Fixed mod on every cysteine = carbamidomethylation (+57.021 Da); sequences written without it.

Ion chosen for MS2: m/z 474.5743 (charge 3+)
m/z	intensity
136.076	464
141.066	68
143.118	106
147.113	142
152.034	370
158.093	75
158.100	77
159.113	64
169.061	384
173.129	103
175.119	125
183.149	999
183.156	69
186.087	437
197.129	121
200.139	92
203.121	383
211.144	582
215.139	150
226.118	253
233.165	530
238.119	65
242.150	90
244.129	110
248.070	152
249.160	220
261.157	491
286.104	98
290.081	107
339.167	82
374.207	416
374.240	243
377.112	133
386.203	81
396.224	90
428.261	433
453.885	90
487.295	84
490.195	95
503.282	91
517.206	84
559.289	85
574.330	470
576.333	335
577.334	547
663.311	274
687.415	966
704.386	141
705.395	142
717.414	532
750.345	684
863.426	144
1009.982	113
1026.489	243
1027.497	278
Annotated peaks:
  147.113 y1
  261.157 y2
  374.240 y3
  503.282 y4
  663.311 y5
  750.345 y6
  863.426 y7
  1026.489 y8
  186.087 b2
  396.224 b4
  559.289 b5
  244.129 y2-NH3
  169.061 b2-NH3
  158.093 a2
  374.207 internal PLY
  377.112 internal SCE
  487.295 internal PLYL
  490.195 internal LSCE
  517.206 internal CELN
  136.076 imm Y
  1027.497 y8 iso1
Likeliest peptide: GQPLYLSCELNK - confident
Modified residues: only the fixed ones; Molecular formula: C62H100N16O20S; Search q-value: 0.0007; Species: Mus musculus; Order not fixed by the main ion series: G1-Q2, P3-L4

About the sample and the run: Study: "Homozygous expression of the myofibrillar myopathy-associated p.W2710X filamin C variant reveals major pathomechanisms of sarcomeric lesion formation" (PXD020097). organism=Mus musculus. Experimental condition: material: soleus muscle fiber sarcoplasm, laser-microdissected; extract: tryptic digest. Peptides were produced with trypsin as the protease. The instrument was Q Exactive.